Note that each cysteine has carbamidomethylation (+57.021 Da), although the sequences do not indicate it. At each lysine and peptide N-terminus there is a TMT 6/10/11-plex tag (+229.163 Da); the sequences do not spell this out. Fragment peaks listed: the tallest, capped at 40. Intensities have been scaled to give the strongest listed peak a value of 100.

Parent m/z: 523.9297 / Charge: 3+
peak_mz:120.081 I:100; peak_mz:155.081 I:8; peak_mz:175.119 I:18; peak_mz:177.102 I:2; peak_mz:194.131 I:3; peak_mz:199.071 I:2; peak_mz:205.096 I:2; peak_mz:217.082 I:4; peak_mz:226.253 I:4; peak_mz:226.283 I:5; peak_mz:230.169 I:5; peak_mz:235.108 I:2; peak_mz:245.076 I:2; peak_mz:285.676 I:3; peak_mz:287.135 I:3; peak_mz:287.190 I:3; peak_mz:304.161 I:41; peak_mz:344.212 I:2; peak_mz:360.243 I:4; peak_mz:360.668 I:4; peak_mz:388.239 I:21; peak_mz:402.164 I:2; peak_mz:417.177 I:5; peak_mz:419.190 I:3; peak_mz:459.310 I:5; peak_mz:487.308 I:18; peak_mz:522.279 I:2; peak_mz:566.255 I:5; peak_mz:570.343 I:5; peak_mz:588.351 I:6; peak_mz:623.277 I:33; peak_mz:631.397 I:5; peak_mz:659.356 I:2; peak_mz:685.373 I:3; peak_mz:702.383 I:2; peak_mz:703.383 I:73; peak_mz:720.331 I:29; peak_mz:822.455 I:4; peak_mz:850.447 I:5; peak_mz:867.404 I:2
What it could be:
#1 GTVTDFPGFDER	near certain, 99%
Modified residues: only the fixed ones
Elemental formula: C67[13C]4H105N16[15N]O23
Calculated mass: 1568.7674 Da
Precursor mass error: -0.1 ppm
Source protein: Annexin A5 (ANXA5, P08758)
Protein positions: 7-18
Taxon: Homo sapiens
Observed mass: 1568.767 Da
Peak labels:
ion	m/z
F immonium	120.081
internal-PG	155.081
y1	175.119
internal-GF-CO	177.102
internal-TD-H2O	199.071
internal-GF	205.096
internal-TD	217.082
whole tag	230.169
internal-DE	245.076
y2-NH3	287.135
b1	287.190
y2	304.161
a2	360.243
y6^2	360.668
b2	388.239
y3-NH3	402.164
internal-DFPG	417.177
y3	419.190
a3	459.310
b3	487.308
y4	566.255
b4-H2O	570.343
b4	588.351
y5	623.277
b5-H2O	685.373
b5	703.383
y6	720.331
a6	822.455
b6	850.447
y7	867.404

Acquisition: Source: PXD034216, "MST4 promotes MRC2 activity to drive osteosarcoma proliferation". Sample species: Homo sapiens. Sample conditions: strain: SaOS-2; material: osteosarcoma cells; tmt mix: MST4 overexpression and empty vector control, three replicates each. Protease used: trypsin. Measured on Orbitrap Fusion (HCD).